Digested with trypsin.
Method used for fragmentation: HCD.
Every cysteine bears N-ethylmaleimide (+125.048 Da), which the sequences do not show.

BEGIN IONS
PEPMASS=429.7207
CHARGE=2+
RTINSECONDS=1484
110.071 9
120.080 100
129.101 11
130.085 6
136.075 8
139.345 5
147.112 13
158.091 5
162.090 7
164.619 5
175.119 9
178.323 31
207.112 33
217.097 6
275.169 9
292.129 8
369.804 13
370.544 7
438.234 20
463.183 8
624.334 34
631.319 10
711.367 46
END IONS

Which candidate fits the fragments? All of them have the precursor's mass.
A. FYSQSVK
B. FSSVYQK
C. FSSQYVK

Answer: B

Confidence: 0.99
Interpreted peaks: 120.080 is immonium F; 711.367 is y6; 624.334 is y5; 207.112 is a2; 438.234 is y3; 147.112 is y1; 129.101 is y1-H2O; 275.169 is y2; 292.129 is int YQ; 136.075 is immonium Y; 217.097 is b2-H2O; 130.085 is y1-NH3